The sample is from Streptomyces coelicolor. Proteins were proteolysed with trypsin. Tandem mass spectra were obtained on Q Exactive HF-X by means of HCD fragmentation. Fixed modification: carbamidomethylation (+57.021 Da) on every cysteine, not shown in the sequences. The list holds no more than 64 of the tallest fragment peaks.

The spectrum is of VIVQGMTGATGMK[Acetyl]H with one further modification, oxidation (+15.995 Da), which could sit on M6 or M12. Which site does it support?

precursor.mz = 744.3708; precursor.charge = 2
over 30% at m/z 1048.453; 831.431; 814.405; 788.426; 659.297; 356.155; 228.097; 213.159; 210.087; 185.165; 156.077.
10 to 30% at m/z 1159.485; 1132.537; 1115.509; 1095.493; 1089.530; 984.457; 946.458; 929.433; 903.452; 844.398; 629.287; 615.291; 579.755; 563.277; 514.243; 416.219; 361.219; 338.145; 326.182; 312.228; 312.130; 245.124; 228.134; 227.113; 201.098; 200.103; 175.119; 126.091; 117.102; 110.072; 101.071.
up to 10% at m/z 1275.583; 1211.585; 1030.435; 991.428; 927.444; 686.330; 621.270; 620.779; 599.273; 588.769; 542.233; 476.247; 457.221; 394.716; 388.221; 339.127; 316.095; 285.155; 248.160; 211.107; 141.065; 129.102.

The modification is located at M6, i.e. VIVQGM[Oxidation]TGATGMK[Acetyl]H. M6 accounts for y4 at 514.243, y5 at 615.291 and y8 at 844.398, which M12 cannot do.

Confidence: 0.99
Fragment matches: b2 (213.159), a2 (185.165), y1 (156.077), y10 (1048.453), y4 (514.243), y5 (615.291), y10-CH4SO (984.457), Imm-K(ac)-NH3 (126.091), y12-H2O^2+ (629.287), y2 (326.182), y8 (844.398), Imm-Q (101.071), y11-H2O^2+ (579.755), Imm-H (110.072), y11-NH3 (1159.485), b3 (312.228), y6 (686.330), int(VQG) (285.155), y12 (1275.583), y9 (991.428), y12-CH4SO (1211.585), y3 (457.221), y10-H2O (1030.435)